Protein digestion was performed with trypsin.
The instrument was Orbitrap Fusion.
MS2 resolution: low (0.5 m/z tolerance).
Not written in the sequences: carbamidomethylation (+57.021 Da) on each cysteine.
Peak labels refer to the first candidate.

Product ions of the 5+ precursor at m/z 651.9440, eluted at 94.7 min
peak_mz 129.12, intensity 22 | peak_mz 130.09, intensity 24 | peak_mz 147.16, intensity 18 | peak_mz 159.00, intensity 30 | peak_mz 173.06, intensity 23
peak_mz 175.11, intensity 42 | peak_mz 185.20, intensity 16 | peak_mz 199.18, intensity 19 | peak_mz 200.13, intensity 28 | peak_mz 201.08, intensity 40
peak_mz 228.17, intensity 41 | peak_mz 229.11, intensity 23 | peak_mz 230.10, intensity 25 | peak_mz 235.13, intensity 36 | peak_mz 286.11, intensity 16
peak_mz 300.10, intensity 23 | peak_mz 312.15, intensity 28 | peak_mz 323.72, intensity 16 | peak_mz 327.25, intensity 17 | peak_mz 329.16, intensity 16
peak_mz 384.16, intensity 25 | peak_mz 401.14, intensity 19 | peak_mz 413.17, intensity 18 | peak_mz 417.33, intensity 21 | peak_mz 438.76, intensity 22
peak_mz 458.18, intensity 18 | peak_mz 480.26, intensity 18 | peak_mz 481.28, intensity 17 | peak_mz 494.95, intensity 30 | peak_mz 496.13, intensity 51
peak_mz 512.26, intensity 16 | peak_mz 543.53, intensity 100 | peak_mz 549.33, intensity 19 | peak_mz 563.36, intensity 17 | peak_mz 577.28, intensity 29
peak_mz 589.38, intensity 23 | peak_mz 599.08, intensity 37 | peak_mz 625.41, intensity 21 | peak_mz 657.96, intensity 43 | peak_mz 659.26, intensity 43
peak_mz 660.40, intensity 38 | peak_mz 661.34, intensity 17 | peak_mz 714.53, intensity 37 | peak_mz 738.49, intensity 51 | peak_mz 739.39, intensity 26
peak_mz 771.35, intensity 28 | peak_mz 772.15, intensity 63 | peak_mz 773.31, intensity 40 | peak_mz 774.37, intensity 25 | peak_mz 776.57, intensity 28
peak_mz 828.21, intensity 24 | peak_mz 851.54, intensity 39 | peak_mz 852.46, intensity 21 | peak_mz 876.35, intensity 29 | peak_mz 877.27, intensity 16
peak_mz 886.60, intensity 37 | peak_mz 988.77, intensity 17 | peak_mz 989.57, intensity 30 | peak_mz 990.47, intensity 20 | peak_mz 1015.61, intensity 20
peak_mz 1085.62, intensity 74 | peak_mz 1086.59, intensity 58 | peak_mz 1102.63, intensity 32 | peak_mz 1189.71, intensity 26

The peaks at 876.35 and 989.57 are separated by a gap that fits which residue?
Between the peaks lies a gap of 113.22, matching leucine or isoleucine (L/I), for which the residue mass is 113.08.

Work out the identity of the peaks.
y1 +R at 175.11 | y2 +H at 312.15 | y4 +AI at 496.13 | y5 +E at 625.41 | y6 +I at 738.49 | y7 +I at 851.54 | y8^2 +H at 494.95 | y9 +P at 1085.62 | y9^2 at 543.53 | y11^2 +TQ at 657.96 | y12^2 +L at 714.53 | y14^2 +LN at 828.21 | b4 at 577.28 | b7 +PSD at 876.35 | b7^2 at 438.76 | b8 +L at 989.57 | a4 at 549.33 | immonium W at 159.00 | y6 isotope at 739.39 | y7 isotope at 852.46 | b7 isotope at 877.27 | b8 isotope at 990.47 | y9 isotope at 1086.59

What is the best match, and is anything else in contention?
FKDWPSDLVGNNDLLNLTQPHIIEAIHR - 99%